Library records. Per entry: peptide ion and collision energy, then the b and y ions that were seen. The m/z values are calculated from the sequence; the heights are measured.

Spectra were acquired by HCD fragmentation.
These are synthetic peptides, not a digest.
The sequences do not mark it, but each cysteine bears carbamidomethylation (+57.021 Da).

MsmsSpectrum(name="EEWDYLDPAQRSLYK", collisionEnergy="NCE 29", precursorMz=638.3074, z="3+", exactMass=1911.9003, data=[(481.775, 100, "y8^2"), (734.875, 69, "y12^2"), (677.362, 60, "y11^2"), (827.915, 46, "y13^2"), (595.830, 43, "y10^2"), (539.288, 30, "y9^2"), (962.542, 27, "y8"), (259.092, 13, "b2"), (147.113, 7, "y1"), (310.176, 7, "y2"), (1077.569, 7, "y9"), (666.393, 2, "y5"), (794.452, 2, "y6"), (865.489, 2, "y7"), (892.436, 2, "y14^2"), (1190.653, 2, "y10"), (433.248, 1, "y7^2"), (560.199, 1, "b4")])

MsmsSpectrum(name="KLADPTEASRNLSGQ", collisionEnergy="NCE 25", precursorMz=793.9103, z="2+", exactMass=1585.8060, data=[(428.250, 100, "b4"), (1159.570, 86, "y11"), (692.365, 12, "b13^2"), (720.876, 12, "b14^2"), (648.849, 11, "b12^2"), (1345.634, 11, "y13"), (313.223, 10, "b3"), (832.427, 10, "y8"), (729.863, 9, "y14^2"), (242.186, 8, "b2"), (580.289, 8, "y11^2"), (1274.597, 8, "y12"), (761.390, 7, "y7"), (755.393, 5, "b7"), (147.076, 4, "y1"), (204.098, 3, "y2"), (291.130, 3, "y3"), (826.430, 3, "b8"), (1062.517, 3, "y10"), (626.351, 2, "b6"), (674.358, 2, "y6"), (961.470, 2, "y9"), (1458.718, 2, "y14"), (592.307, 1, "b11^2"), (673.321, 1, "y13^2")])

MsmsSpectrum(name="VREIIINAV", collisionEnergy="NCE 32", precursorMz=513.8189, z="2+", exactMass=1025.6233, data=[(611.388, 100, "b5"), (838.515, 54, "b7"), (724.472, 52, "b6"), (498.303, 28, "b4"), (189.123, 16, "y2"), (118.086, 14, "y1"), (909.552, 14, "b8"), (385.219, 8, "b3"), (455.279, 8, "b8^2"), (303.166, 5, "y3"), (306.197, 4, "b5^2"), (362.739, 3, "b6^2")])

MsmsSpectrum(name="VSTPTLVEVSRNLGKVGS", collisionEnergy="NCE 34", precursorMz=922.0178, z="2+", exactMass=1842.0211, data=[(1145.627, 100, "y11"), (1244.696, 86, "y12"), (778.444, 49, "y15^2"), (1555.880, 45, "y15"), (1016.585, 42, "y10"), (917.516, 37, "y9"), (1357.780, 30, "y13"), (840.986, 27, "b16^2"), (447.256, 20, "y5"), (1458.828, 20, "y14"), (390.235, 17, "y4"), (869.497, 15, "b17^2"), (828.968, 14, "y16^2"), (187.108, 11, "b2"), (698.408, 11, "b7"), (1396.779, 10, "b13"), (791.452, 9, "b15^2"), (830.484, 9, "y8"), (599.340, 8, "b6"), (1453.801, 8, "b14"), (679.394, 7, "y13^2"), (872.484, 7, "y17^2"), (1283.695, 7, "b12"), (729.917, 6, "y14^2"), (106.050, 3, "y1")])

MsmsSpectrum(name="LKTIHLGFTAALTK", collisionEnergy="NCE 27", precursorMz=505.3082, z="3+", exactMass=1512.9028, data=[(636.869, 100, "y12^2"), (808.456, 48, "y8"), (529.803, 45, "y10^2"), (700.917, 44, "y13^2"), (593.377, 23, "b5"), (147.113, 17, "y1"), (921.540, 17, "y9"), (604.366, 15, "y6"), (242.186, 14, "b2"), (297.192, 13, "b5^2"), (751.435, 13, "y7"), (248.160, 11, "y2"), (506.303, 11, "b9^2"), (503.319, 10, "y5"), (353.734, 9, "b6^2"), (577.340, 9, "b11^2"), (432.282, 8, "y4"), (586.345, 7, "y11^2"), (1058.599, 6, "y10"), (461.274, 4, "y9^2"), (361.245, 3, "y3"), (343.234, 2, "b3"), (455.779, 2, "b8^2"), (633.882, 2, "b12^2"), (684.406, 2, "b13^2")])

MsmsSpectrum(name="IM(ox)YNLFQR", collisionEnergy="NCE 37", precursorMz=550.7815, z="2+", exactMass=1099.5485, data=[(840.436, 100, "y6"), (677.373, 31, "y5"), (450.246, 17, "y3"), (261.127, 16, "b2"), (563.330, 14, "y4"), (175.119, 12, "y1"), (303.178, 11, "y2"), (987.472, 8, "y7")])

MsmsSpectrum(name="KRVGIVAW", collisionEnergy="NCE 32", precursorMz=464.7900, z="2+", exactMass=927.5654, data=[(205.097, 100, "y1"), (724.483, 85, "b7"), (653.446, 67, "b6"), (276.134, 44, "y2"), (554.377, 33, "b5"), (327.227, 7, "b6^2"), (362.745, 6, "b7^2"), (285.203, 5, "b2"), (441.293, 4, "b4")])

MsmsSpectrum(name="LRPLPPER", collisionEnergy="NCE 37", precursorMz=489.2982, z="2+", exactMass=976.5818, data=[(708.404, 100, "y6"), (175.119, 40, "y1"), (498.267, 35, "y4"), (270.192, 27, "b2"), (480.329, 25, "b4"), (803.477, 15, "b7"), (289.195, 12, "b5^2"), (249.637, 8, "y4^2"), (354.706, 4, "y6^2"), (401.214, 4, "y3"), (432.756, 4, "y7^2"), (611.351, 4, "y5"), (577.382, 3, "b5"), (367.245, 2, "b3")])

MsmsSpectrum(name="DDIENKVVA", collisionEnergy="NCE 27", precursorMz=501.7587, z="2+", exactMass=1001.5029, data=[(814.394, 100, "b7"), (189.123, 43, "y2"), (715.326, 32, "b6"), (659.372, 31, "y6"), (231.061, 22, "b2"), (530.330, 15, "y5"), (386.732, 14, "y7^2"), (913.463, 14, "b8"), (344.145, 13, "b3"), (407.701, 10, "b7^2"), (358.167, 9, "b6^2"), (772.456, 9, "y7"), (587.231, 8, "b5"), (473.188, 6, "b4"), (416.287, 4, "y4"), (457.235, 3, "b8^2")])